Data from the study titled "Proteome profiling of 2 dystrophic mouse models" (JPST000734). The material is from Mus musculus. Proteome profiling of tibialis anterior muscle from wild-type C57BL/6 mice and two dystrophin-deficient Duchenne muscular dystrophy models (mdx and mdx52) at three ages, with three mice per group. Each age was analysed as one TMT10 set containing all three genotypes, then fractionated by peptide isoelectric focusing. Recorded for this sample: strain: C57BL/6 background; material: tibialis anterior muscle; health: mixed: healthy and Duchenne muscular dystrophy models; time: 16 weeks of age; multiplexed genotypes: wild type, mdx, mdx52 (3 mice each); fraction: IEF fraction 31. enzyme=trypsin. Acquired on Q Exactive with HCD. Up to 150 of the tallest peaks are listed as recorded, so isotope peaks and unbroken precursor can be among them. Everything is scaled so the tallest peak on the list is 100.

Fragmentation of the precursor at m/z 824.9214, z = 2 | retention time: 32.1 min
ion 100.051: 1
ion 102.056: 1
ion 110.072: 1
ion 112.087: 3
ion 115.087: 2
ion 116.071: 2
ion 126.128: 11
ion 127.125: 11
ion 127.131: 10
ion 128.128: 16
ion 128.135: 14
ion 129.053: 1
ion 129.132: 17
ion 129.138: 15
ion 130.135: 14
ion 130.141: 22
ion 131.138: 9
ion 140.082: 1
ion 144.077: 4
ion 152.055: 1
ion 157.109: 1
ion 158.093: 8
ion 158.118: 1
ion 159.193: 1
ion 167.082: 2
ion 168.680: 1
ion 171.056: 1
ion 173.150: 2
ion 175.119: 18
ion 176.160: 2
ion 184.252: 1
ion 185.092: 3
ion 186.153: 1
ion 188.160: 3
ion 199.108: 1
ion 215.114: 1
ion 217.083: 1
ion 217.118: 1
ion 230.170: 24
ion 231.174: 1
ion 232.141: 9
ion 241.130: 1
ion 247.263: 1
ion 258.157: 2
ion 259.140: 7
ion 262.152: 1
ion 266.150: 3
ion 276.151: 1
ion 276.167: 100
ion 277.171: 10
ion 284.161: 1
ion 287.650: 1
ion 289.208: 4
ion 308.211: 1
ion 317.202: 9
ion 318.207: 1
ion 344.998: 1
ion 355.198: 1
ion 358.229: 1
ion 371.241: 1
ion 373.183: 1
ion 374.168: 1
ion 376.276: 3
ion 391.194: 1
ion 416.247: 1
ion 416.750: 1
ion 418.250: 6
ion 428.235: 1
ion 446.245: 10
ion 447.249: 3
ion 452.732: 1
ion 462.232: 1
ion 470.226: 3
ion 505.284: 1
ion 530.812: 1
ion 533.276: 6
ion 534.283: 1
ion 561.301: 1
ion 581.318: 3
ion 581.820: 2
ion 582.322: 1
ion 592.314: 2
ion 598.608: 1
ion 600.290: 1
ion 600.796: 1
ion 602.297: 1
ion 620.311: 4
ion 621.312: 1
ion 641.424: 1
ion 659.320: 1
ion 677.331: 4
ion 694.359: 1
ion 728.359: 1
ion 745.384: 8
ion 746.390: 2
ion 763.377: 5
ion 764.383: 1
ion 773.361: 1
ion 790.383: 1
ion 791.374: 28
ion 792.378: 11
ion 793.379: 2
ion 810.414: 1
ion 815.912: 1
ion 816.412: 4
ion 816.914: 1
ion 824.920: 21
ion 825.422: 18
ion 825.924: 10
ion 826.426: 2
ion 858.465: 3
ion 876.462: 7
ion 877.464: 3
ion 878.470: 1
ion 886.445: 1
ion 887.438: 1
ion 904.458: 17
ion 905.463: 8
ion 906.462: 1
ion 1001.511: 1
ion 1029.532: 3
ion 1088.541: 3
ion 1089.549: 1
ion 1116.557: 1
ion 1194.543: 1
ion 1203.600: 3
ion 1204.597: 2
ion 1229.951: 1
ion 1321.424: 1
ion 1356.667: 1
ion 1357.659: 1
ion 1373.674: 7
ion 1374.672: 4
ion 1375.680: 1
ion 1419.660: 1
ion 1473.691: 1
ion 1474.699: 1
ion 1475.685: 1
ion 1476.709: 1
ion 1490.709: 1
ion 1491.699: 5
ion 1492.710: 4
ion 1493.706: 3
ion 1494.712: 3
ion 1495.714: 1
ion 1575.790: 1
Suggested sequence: [TMT6plex]-SESSGNLPSVADTR
Certainty: 99%
Chemical formula: C64[13C]4H114N19[15N]O27
Theoretical neutral mass: 1647.8267 Da
Error: +0.9 ppm
Intensity explained: 87%
Bonds covered: 13 of 13
Stretches of unproven order: none
Peak labels: imm. E 102.056, imm. R-NH3 112.087, reporter 126.128, reporter 127.125, reporter 127.131, reporter 128.128, reporter 128.135, reporter 129.132, reporter 129.138, reporter 130.135, reporter 130.141, reporter 131.138, y1-H2O 157.109, y1-NH3 158.093, int. PS-H2O 167.082, y1 175.119, int. PS 185.092, int. ES 217.083, whole tag 230.170, whole tag 13C 231.174, y2-H2O 258.157, y2-NH3 259.140, int. PSV-H2O 266.150, y2 276.167, y2 13C 277.171, int. PSV 284.161, a1 289.208, b1 317.202, b1 13C 318.207, int. PSVA 355.198, y3-H2O 373.183, y3-NH3 374.168, y3 391.194, a2 418.250, b2-H2O 428.235, b2 446.245, b2 13C 447.249, y4 462.232, int. PSVAD 470.226, a3 505.284, b3 533.276, b3 13C 534.283, y5 561.301, a4 592.314, y12++ 602.297, b4 620.311, b4 13C 621.312, b5-H2O 659.320, b5 677.331, y7-NH3 728.359, y7 745.384, y7 13C 746.390, a6 763.377, a6 13C 764.383, b6-H2O 773.361, b6 791.374, b6 13C 792.378, b6 13C2 793.379, p-H2O++ 815.912, p-NH3++ 816.412, p-NH3++ 13C 816.914, p++ 824.920, p++ 13C 825.422, p++ 13C2 825.924, p++ 13C3 826.426, y8 858.465, a7 876.462, a7 13C 877.464, a7 13C2 878.470, b7-H2O 886.445, b7 904.458, b7 13C 905.463, b7 13C2 906.462, b8 1001.511, y10 1029.532, b9 1088.541, b9 13C 1089.549, y11 1116.557, y12 1203.600, y12 13C 1204.597, b12 1373.674, b12 13C 1374.672, b12 13C2 1375.680